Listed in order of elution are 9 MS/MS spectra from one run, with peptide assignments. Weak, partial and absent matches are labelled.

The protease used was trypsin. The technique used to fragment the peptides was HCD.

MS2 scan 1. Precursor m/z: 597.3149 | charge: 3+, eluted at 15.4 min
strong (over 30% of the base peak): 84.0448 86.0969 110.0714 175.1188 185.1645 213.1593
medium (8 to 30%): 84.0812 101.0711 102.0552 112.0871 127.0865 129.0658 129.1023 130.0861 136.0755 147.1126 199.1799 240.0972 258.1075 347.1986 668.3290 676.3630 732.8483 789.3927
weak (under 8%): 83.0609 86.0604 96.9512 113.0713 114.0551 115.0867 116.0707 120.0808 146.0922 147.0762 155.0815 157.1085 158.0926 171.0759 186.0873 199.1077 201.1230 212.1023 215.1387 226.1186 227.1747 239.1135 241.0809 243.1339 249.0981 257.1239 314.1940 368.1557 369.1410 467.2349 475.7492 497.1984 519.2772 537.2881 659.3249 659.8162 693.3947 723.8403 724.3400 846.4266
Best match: VLLEQQEQEPQHRR (probable, 90%)
Calculated mass: 1788.9231 Da
Ions assigned: 175.1188: y1, 693.3947: y5, 347.1986: y5++, 475.7492: y7++, 668.3290: y10++, 732.8483: y11++, 789.3927: y12++, 213.1593: b2, 157.1085: y1-H2O, 158.0926: y1-NH3, 314.1940: y2-NH3, 676.3630: y5-NH3, 467.2349: y7-NH3++, 659.3249: y10-H2O++, 659.8162: y10-NH3++, 723.8403: y11-H2O++, 724.3400: y11-NH3++, 185.1645: a2, 199.1799: internal LL-CO, 215.1387: internal LE-CO, 226.1186: internal PQ, 227.1747: internal LL, 240.0972: internal EQ-H2O, 243.1339: internal LE, 257.1239: internal QQ, 258.1075: internal EQ, 519.2772: internal PQHR, 84.0448: Imm-E-H2O, 86.0969: Imm-L/I, 101.0711: Imm-Q, 102.0552: Imm-E, 110.0714: Imm-H, 112.0871: Imm-R-NH3

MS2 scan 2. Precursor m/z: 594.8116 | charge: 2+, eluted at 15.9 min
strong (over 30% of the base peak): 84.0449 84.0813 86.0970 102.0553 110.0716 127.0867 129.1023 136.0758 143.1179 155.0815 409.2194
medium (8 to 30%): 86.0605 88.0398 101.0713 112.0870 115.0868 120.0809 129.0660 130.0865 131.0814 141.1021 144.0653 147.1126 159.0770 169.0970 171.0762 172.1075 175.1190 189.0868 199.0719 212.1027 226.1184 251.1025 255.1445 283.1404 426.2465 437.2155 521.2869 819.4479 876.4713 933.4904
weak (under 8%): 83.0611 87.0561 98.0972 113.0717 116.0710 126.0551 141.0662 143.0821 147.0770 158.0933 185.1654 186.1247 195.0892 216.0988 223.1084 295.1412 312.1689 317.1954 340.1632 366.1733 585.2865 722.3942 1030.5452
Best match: SAPGGPGAPAPPGR (confident, 99%)
Calculated mass: 1187.6047 Da
Ions assigned: 175.1190: y1, 426.2465: y4, 722.3942: y8, 819.4479: y9, 876.4713: y10, 933.4904: y11, 1030.5452: y12, 159.0770: b2, 158.0933: y1-NH3, 312.1689: y3-NH3, 409.2194: y4-NH3, 141.0662: b2-H2O, 295.1412: b4-H2O, 131.0814: a2, 112.0870: Imm-R-NH3

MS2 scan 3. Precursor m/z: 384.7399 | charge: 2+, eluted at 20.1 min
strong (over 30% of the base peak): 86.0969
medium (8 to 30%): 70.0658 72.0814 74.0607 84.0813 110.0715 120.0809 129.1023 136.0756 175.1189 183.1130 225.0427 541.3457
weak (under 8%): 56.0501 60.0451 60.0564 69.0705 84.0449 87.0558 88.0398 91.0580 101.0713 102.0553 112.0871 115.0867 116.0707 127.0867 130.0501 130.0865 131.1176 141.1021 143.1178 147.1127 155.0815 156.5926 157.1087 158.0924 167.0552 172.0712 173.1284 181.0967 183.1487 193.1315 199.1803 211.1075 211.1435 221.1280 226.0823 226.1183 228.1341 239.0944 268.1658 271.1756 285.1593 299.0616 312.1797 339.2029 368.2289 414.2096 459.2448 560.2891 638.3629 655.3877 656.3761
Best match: unidentified

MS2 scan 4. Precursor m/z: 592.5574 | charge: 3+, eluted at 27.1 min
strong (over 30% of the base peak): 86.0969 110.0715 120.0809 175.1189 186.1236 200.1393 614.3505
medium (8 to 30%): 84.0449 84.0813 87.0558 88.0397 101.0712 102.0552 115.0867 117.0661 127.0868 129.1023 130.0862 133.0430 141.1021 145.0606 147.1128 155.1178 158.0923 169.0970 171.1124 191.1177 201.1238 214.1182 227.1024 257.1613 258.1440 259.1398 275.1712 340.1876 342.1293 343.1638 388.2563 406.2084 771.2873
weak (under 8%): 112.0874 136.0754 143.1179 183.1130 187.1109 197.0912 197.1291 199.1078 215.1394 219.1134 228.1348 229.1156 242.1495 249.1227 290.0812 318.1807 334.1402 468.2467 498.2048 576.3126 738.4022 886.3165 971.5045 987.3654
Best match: SGC(cam)EAFHTDEFC(cam)C(cam)R (likely, 75%)
Ions assigned: 175.1189: y1, 771.2873: y5, 886.3165: y6, 987.3654: y7, 145.0606: b2, 158.0923: y1-NH3, 117.0661: a2, 84.0449: Imm-E-H2O, 88.0397: Imm-D, 102.0552: Imm-E, 110.0715: Imm-H, 112.0874: Imm-R-NH3, 120.0809: Imm-F, 133.0430: Imm-C(cam)

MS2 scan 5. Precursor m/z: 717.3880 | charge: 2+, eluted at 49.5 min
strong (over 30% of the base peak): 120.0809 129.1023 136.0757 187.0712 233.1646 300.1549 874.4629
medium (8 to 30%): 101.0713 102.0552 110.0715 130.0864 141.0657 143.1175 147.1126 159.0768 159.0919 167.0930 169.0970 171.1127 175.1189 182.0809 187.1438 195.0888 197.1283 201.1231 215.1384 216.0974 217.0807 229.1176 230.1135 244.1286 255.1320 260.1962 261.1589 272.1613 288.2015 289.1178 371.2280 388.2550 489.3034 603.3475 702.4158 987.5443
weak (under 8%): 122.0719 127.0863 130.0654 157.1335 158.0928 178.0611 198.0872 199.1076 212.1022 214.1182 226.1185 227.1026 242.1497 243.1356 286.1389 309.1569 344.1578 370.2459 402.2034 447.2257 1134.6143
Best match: GELFLGDVNTQLK (confident, 99%)
Calculated mass: 1432.7562 Da
Ions assigned: 147.1126: y1, 260.1962: y2, 388.2550: y3, 489.3034: y4, 603.3475: y5, 702.4158: y6, 874.4629: y8, 987.5443: y9, 1134.6143: y10, 187.0712: b2, 300.1549: b3, 447.2257: b4, 129.1023: y1-H2O, 130.0864: y1-NH3, 370.2459: y3-H2O, 371.2280: y3-NH3, 159.0768: a2, 272.1613: a3, 143.1175: internal LG-CO, 171.1127: internal LG, 198.0872: internal NT-H2O, 212.1022: internal TQ-H2O, 214.1182: internal VN, 215.1384: internal EL-CO, 216.0974: internal NT, 230.1135: internal TQ, 233.1646: internal LF-CO, 242.1497: internal QL, 243.1356: internal EL, 261.1589: internal LF, 286.1389: internal LGD, 344.1578: internal NTQ, 101.0713: Imm-Q, 102.0552: Imm-E, 120.0809: Imm-F

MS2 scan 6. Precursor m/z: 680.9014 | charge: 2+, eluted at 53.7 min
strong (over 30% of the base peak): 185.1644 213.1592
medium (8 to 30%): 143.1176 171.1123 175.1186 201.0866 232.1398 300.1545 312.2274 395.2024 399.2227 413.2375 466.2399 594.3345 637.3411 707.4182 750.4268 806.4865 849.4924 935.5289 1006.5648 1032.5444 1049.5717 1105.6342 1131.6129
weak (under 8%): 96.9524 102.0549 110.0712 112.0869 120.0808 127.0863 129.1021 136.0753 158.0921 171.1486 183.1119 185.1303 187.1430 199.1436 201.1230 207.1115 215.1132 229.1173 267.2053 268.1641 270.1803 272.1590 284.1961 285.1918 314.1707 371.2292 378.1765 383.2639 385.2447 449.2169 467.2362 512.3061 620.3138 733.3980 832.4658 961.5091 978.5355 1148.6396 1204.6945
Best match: unassigned

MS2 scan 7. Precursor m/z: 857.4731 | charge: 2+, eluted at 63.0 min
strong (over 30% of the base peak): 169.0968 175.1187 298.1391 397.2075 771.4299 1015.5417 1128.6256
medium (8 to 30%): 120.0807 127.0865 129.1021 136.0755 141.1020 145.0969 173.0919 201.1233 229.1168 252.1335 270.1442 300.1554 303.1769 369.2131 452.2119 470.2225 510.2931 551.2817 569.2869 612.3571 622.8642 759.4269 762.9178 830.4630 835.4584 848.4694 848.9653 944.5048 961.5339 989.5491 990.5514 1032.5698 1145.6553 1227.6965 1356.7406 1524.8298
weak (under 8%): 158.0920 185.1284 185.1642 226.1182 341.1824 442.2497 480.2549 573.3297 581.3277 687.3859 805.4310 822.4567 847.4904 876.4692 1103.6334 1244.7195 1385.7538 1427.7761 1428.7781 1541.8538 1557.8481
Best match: ATPAEVLANAFGLRQR (confident, 99%)
Calculated mass: 1712.9322 Da
Ions assigned: 175.1187: y1, 303.1769: y2, 847.4904: y7, 961.5339: y8, 1032.5698: y9, 1145.6553: y10, 573.3297: y10++, 1244.7195: y11, 622.8642: y11++, 687.3859: y12++, 1541.8538: y14, 771.4299: y14++, 173.0919: b2, 270.1442: b3, 341.1824: b4, 470.2225: b5, 569.2869: b6, 158.0920: y1-NH3, 442.2497: y3-NH3, 612.3571: y5-NH3, 759.4269: y6-NH3, 830.4630: y7-NH3, 944.5048: y8-NH3, 1015.5417: y9-NH3, 1128.6256: y10-NH3, 1227.6965: y11-NH3, 1356.7406: y12-NH3, 1427.7761: y13-NH3, 1524.8298: y14-NH3, 762.9178: y14-NH3++, 252.1335: b3-H2O, 452.2119: b5-H2O, 551.2817: b6-H2O, 145.0969: a2, 848.4694: parent-H2O++, 848.9653: parent-NH3++, 141.1020: internal PA-CO, 169.0968: internal PA, 185.1284: internal LA, 201.1233: internal EV-CO, 229.1168: internal EV, 298.1391: internal PAE, 300.1554: internal AEV, 397.2075: internal PAEV, 510.2931: internal PAEVL, 581.3277: internal PAEVLA, 120.0807: Imm-F, 1428.7781: y13-NH3 M+1

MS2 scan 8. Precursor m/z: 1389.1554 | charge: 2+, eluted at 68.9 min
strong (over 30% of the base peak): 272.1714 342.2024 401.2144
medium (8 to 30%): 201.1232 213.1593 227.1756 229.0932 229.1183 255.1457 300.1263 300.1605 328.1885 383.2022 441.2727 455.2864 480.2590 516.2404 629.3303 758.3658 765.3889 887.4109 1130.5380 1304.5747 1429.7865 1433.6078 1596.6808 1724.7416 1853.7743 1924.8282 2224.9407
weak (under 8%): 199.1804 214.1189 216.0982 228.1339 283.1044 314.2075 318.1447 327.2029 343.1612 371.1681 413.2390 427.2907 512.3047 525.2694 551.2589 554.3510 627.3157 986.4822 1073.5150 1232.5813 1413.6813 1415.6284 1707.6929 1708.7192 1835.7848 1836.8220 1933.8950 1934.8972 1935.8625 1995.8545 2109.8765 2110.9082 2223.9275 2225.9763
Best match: unassigned

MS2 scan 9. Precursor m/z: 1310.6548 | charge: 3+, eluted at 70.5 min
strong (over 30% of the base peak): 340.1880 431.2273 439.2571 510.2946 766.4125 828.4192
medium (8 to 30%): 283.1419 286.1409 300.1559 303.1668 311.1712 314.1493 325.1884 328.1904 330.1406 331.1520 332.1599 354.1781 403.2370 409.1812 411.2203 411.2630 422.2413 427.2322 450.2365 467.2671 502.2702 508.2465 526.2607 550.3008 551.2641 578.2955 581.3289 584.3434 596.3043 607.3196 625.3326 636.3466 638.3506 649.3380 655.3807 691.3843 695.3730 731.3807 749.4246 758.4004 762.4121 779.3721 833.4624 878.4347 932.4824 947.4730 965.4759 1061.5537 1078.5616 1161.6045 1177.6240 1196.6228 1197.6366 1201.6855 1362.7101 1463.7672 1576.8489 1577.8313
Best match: AGQPIEVAPSFVFLASNQC(cam)SSYITGQVLHPNGGTVVNA (probable, 90%)
Calculated mass: 3928.9418 Da
Ions assigned: 303.1668: y3, 731.3807: y8, 828.4192: y9, 965.4759: y10, 1078.5616: y11, 1177.6240: y12, 1362.7101: y14, 1463.7672: y15, 1576.8489: y16, 354.1781: b4, 467.2671: b5, 596.3043: b6, 695.3730: b7, 766.4125: b8, 1196.6228: b12, 286.1409: y3-NH3, 947.4730: y10-H2O, 1061.5537: y11-NH3, 450.2365: b5-NH3, 578.2955: b6-H2O, 932.4824: b10-H2O, 283.1419: internal GQP, 300.1559: internal EVA, 314.1493: internal PSF-H2O, 330.1406: internal SNQ, 332.1599: internal PSF, 340.1880: internal PIE, 431.2273: internal PSFV, 439.2571: internal PIEV, 510.2946: internal PIEVA, 526.2607: internal PNGGTV, 691.3843: internal PSFVFL, 1197.6366: b12 M+1